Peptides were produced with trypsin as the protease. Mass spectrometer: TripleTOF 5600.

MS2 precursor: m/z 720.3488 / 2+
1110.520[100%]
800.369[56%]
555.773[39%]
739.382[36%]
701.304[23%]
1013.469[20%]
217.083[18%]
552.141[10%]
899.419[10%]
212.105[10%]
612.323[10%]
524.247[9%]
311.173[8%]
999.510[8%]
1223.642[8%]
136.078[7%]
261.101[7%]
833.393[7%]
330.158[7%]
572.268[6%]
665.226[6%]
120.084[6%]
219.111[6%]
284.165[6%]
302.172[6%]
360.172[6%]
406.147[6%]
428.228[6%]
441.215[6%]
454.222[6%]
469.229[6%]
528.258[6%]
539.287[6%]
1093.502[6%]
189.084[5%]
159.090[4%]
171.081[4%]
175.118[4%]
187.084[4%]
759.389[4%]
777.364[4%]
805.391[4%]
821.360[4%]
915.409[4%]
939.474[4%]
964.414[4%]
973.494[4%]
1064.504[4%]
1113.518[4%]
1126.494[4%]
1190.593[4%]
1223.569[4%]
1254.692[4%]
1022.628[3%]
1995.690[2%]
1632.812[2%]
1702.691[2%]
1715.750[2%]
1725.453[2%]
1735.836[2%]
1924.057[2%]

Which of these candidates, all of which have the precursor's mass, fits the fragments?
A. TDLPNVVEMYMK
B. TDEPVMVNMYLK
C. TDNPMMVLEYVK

A
A count of matched b and y ions gives 10 for A, 2 for B and 2 for C.

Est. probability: 99%
Ion assignments: imm Y = 136.078 | a2 = 189.084 | internal PN = 212.105 | b2 = 217.083 | a3 = 302.172 | internal PNV = 311.173 | y3 = 441.215 | internal PNVVE = 539.287 | y9^2+ = 555.773 | y4 = 572.268 | y10^2+ = 612.323 | y5 = 701.304 | y6 = 800.369 | y7 = 899.419 | y8 = 1013.469 | y9-NH3 = 1093.502 | y9 = 1110.520